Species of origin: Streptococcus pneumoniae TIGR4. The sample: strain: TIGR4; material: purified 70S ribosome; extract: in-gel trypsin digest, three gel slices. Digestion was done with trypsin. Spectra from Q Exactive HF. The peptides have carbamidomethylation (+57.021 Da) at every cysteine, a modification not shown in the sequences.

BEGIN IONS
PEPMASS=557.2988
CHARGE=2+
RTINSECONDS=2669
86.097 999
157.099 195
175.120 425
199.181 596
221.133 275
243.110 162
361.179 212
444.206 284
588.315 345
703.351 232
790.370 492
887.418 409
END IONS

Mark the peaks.
175.120 = y1 +R | 361.179 = y3 +AD | 588.315 = y5 +NI | 790.370 = y7 +SD | 887.418 = y8 +P | 444.206 = y8^2 | 199.181 = a2 | 86.097 = imm. L/I

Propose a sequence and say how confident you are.
ILPSDNIADR
Match confidence: very high, 99%

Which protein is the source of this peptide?
Alkaline shock response membrane anchor protein AmaP (SP_1802, A0A0H2URE2), residues 136 to 145.

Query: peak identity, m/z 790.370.
What appears at m/z 790.370 is y7, namely the last 7 residues (SDNIADR), charge 1+.